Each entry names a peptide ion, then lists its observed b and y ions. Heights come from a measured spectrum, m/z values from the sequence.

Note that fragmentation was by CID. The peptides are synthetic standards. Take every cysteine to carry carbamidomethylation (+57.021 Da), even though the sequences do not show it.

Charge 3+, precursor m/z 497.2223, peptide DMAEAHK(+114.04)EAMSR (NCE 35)
247.075: 6 b2; 318.112: 2 b3; 393.191: 2 y3
418.208: 2 y6²⁺; 447.154: 2 b4; 464.229: 4 y4
486.738: 3 y7²⁺; 513.719: 1 b8²⁺; 522.256: 15 y8²⁺
549.238: 1 b9²⁺; 586.777: 19 y9²⁺; 593.271: 2 y5
614.758: 1 b10²⁺; 622.296: 100 y10²⁺

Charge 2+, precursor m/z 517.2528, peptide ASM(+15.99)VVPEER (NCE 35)
304.162: 4 y2; 306.112: 9 b3; 405.180: 22 b4
433.204: 2 y3; 438.218: 33 y7²⁺; 481.734: 5 y8²⁺
504.249: 66 b5; 530.257: 100 y4; 629.325: 32 y5
728.394: 21 y6; 730.344: 2 b7; 859.387: 1 b8
875.429: 1 y7

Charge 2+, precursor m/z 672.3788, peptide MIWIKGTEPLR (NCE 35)
245.132: 9 b2; 385.256: 56 y3; 400.735: 9 y7²⁺
431.211: 87 b3; 457.277: 3 y8²⁺; 480.255: 1 b8²⁺
514.298: 9 y4; 544.295: 30 b4; 550.317: 100 y9²⁺
585.323: 1 b10²⁺; 606.859: 11 y10²⁺; 615.346: 17 y5
729.412: 8 b6; 800.462: 93 y7; 830.459: 3 b7
913.547: 40 y8; 959.502: 16 b8; 1099.626: 20 y9
1169.639: 4 b10

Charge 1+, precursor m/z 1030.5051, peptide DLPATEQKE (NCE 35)
397.208: 1 b4; 404.214: 5 y3; 498.256: 3 b5
533.257: 3 y4; 627.298: 4 b6; 634.304: 12 y5
705.341: 3 y6; 755.357: 10 b7; 802.394: 100 y7
883.452: 5 b8; 915.478: 69 y8

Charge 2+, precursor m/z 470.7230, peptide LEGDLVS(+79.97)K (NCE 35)
147.113: 1 y1; 243.134: 74 b2; 300.155: 3 b3
314.111: 8 y2; 413.180: 50 y3; 414.181: 4 y7²⁺
415.182: 8 b4; 526.264: 6 y4; 528.266: 3 b5
627.335: 7 b6; 641.291: 3 y5; 698.312: 100 y6
794.333: 2 b7; 827.355: 7 y7

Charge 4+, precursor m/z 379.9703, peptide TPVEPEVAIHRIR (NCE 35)
175.119: 2 y1; 199.108: 3 b2; 255.833: 8 y6³⁺
288.203: 2 y2; 288.856: 24 y7³⁺; 291.185: 8 y4²⁺
298.176: 3 b3; 347.727: 19 y5²⁺; 364.221: 17 y9³⁺
383.246: 7 y6²⁺; 427.219: 20 b4; 432.780: 100 y7²⁺
440.258: 4 y11³⁺; 472.609: 12 y12³⁺; 497.301: 5 y8²⁺
524.271: 9 b5; 537.285: 2 b10²⁺; 545.828: 6 y9²⁺
653.314: 22 b6; 752.383: 3 b7